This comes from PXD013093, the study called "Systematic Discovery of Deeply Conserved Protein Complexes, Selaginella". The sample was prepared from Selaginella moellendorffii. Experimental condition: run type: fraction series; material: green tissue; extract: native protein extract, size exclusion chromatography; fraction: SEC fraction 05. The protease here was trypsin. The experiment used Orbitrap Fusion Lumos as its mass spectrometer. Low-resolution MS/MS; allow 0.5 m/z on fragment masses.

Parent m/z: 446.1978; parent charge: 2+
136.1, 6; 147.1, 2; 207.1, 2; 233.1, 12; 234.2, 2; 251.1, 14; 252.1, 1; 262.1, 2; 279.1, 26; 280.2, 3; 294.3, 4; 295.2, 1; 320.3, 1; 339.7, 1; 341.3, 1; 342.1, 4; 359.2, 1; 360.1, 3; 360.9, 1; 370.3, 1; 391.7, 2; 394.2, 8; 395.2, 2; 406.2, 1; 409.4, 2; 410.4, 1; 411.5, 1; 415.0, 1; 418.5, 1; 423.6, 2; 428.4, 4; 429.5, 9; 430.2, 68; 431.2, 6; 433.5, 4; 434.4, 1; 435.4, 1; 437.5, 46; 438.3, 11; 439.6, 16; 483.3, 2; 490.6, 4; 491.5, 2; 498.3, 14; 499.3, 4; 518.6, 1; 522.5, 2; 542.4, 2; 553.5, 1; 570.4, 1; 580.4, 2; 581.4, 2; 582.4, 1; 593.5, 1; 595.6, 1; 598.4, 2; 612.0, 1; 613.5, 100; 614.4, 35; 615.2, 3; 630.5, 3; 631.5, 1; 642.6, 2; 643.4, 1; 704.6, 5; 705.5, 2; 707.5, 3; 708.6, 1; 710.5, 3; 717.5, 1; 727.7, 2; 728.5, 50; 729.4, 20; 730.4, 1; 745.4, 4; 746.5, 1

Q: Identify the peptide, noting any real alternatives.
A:
  YDDGFFK, 98%

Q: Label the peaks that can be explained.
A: 251.1 -> a2, 279.1 -> b2, 294.3 -> y2, 394.2 -> b3, 395.2 -> b3 M+1, 437.5 -> precursor-H2O^2, 498.3 -> y4, 499.3 -> y4 M+1, 598.4 -> b5, 613.5 -> y5, 614.4 -> y5 M+1, 710.5 -> y6-H2O, 728.5 -> y6, 729.4 -> y6 M+1, 745.4 -> b6, 746.5 -> b6 M+1

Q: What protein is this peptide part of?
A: 60S ribosomal protein L6 (SELMODRAFT_272281, D8TAJ3), residues 108 to 114; number of other genes with the same peptide: 1.

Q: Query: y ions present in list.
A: y2, y4, y5 and y6.